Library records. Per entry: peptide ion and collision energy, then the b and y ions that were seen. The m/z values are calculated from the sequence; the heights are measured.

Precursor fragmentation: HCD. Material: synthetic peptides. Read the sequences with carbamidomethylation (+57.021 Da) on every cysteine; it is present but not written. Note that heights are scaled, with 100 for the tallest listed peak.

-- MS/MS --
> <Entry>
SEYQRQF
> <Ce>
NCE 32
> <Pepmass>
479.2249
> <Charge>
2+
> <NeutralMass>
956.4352
| m/e | norm. int. | label |
| :--- | :--- | :--- |
| 166.086 | 5 | y1 |
| 217.082 | 33 | b2 |
| 294.145 | 1 | y2 |
| 371.188 | 4 | y5^2 |
| 380.145 | 2 | b3 |
| 450.246 | 19 | y3 |
| 578.305 | 37 | y4 |
| 664.305 | 4 | b5 |
| 741.368 | 100 | y5 |
| 792.363 | 3 | b6 |
| 870.410 | 5 | y6 |

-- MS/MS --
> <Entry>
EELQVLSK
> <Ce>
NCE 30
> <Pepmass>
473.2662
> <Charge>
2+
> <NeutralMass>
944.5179
| m/e | norm. int. | label |
| :--- | :--- | :--- |
| 147.113 | 25 | y1 |
| 234.145 | 100 | y2 |
| 259.092 | 24 | b2 |
| 287.682 | 1 | y5^2 |
| 344.224 | 15 | y6^2 |
| 347.229 | 87 | y3 |
| 372.177 | 1 | b3 |
| 446.297 | 98 | y4 |
| 500.235 | 1 | b4 |
| 574.356 | 65 | y5 |
| 687.440 | 74 | y6 |
| 816.483 | 7 | y7 |

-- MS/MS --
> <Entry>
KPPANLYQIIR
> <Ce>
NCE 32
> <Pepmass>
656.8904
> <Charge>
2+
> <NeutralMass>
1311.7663
| m/e | norm. int. | label |
| :--- | :--- | :--- |
| 175.119 | 3 | y1 |
| 226.155 | 6 | b2 |
| 529.346 | 1 | y4 |
| 544.317 | 12 | y9^2 |
| 592.843 | 100 | y10^2 |
| 692.409 | 5 | y5 |
| 805.493 | 3 | y6 |
| 919.536 | 6 | y7 |
| 990.573 | 6 | y8 |
| 1087.626 | 46 | y9 |
| 1184.679 | 8 | y10 |

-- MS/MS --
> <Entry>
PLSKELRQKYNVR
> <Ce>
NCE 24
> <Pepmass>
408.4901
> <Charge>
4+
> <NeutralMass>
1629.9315
| m/e | norm. int. | label |
| :--- | :--- | :--- |
| 175.119 | 4 | y1 |
| 211.144 | 8 | b2 |
| 274.187 | 4 | y2 |
| 276.150 | 4 | y4^2 |
| 298.176 | 1 | b3 |
| 359.549 | 81 | y8^3 |
| 360.889 | 3 | b9^3 |
| 388.230 | 12 | y3 |
| 402.563 | 4 | y9^3 |
| 415.243 | 8 | b10^3 |
| 426.271 | 1 | b4 |
| 445.261 | 21 | y10^3 |
| 474.272 | 100 | y11^3 |
| 511.967 | 69 | y12^3 |
| 538.820 | 6 | y8^2 |
| 540.830 | 7 | b9^2 |
| 551.294 | 4 | y4 |
| 555.314 | 10 | b5 |
| 603.341 | 18 | y9^2 |
| 667.389 | 6 | y10^2 |
| 668.398 | 1 | b6 |
| 710.905 | 4 | y11^2 |

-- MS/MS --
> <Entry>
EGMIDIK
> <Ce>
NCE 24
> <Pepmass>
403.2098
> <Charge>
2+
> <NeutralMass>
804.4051
| m/e | norm. int. | label |
| :--- | :--- | :--- |
| 147.113 | 27 | y1 |
| 187.071 | 3 | b2 |
| 244.658 | 2 | y4^2 |
| 260.197 | 55 | y2 |
| 310.178 | 7 | y5^2 |
| 318.112 | 2 | b3 |
| 338.689 | 1 | y6^2 |
| 375.224 | 100 | y3 |
| 488.308 | 45 | y4 |
| 619.348 | 12 | y5 |
| 676.370 | 7 | y6 |

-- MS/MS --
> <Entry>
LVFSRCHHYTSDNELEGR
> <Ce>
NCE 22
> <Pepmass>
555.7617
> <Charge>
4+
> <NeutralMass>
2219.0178
| m/e | norm. int. | label |
| :--- | :--- | :--- |
| 213.160 | 4 | b2 |
| 232.140 | 25 | y2 |
| 237.637 | 12 | y4^2 |
| 359.180 | 3 | y6^2 |
| 361.183 | 100 | y3 |
| 474.267 | 62 | y4 |
| 501.898 | 4 | b12^3 |
| 539.912 | 17 | b13^3 |
| 582.927 | 29 | b14^3 |
| 603.310 | 8 | y5 |
| 620.621 | 2 | b15^3 |
| 651.314 | 2 | b10^2 |
| 669.962 | 5 | y16^3 |
| 752.344 | 30 | b12^2 |
| 809.365 | 64 | b13^2 |
| 873.886 | 96 | b14^2 |
| 930.428 | 6 | b15^2 |

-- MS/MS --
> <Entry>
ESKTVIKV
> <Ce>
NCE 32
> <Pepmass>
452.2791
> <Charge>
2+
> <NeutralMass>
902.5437
| m/e | norm. int. | label |
| :--- | :--- | :--- |
| 118.086 | 42 | y1 |
| 217.082 | 2 | b2 |
| 246.181 | 100 | y2 |
| 345.177 | 9 | b3 |
| 359.265 | 42 | y3 |
| 393.740 | 20 | b7^2 |
| 446.225 | 31 | b4 |
| 458.334 | 28 | y4 |
| 545.293 | 87 | b5 |
| 658.377 | 63 | b6 |
| 786.472 | 8 | b7 |

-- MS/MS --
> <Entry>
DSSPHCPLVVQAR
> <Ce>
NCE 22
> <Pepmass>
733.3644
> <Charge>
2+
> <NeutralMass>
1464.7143
| m/e | norm. int. | label |
| :--- | :--- | :--- |
| 175.119 | 4 | y1 |
| 246.156 | 2 | y2 |
| 374.215 | 7 | y3 |
| 473.283 | 13 | y4 |
| 524.210 | 15 | b5 |
| 540.293 | 12 | y9^2 |
| 572.352 | 3 | y5 |
| 588.819 | 100 | y10^2 |
| 632.335 | 17 | y11^2 |
| 675.851 | 78 | y12^2 |
| 684.241 | 36 | b6 |
| 685.436 | 1 | y6 |
| 782.488 | 57 | y7 |
| 894.377 | 3 | b8 |
| 942.519 | 22 | y8 |
| 993.446 | 8 | b9 |
| 1079.578 | 5 | y9 |
| 1092.514 | 4 | b10 |
| 1176.631 | 2 | y10 |
| 1220.573 | 2 | b11 |
| 1291.610 | 1 | b12 |

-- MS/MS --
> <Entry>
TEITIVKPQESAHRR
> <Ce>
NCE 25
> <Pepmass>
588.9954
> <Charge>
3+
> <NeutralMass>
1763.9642
| m/e | norm. int. | label |
| :--- | :--- | :--- |
| 231.098 | 46 | b2 |
| 344.182 | 8 | b3 |
| 445.229 | 8 | b4 |
| 490.755 | 8 | y8^2 |
| 554.802 | 17 | y9^2 |
| 604.336 | 54 | y10^2 |
| 660.878 | 29 | y11^2 |
| 711.402 | 100 | y12^2 |
| 767.944 | 75 | y13^2 |

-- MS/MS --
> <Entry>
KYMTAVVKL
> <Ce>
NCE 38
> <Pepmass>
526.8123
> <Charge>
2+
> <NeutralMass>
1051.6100
| m/e | norm. int. | label |
| :--- | :--- | :--- |
| 132.102 | 14 | y1 |
| 260.197 | 100 | y2 |
| 292.166 | 14 | b2 |
| 359.265 | 24 | y3 |
| 423.206 | 19 | b3 |
| 458.334 | 5 | y4 |
| 524.254 | 5 | b4 |
| 529.371 | 5 | y5 |
| 595.291 | 33 | b5 |
| 630.419 | 10 | y6 |
| 694.359 | 57 | b6 |
| 761.459 | 14 | y7 |
| 793.428 | 19 | b7 |
| 924.522 | 10 | y8 |

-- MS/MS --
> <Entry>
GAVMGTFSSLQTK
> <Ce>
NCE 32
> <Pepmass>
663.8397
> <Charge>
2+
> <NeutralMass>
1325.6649
| m/e | norm. int. | label |
| :--- | :--- | :--- |
| 129.066 | 6 | b2 |
| 147.113 | 5 | y1 |
| 228.134 | 99 | b3 |
| 248.160 | 15 | y2 |
| 376.219 | 16 | y3 |
| 416.196 | 4 | b5 |
| 489.303 | 11 | y4 |
| 550.276 | 2 | y10^2 |
| 576.335 | 16 | y5 |
| 663.367 | 45 | y6 |
| 810.436 | 33 | y7 |
| 911.483 | 24 | y8 |
| 968.505 | 100 | y9 |
| 1099.545 | 51 | y10 |
| 1198.614 | 2 | y11 |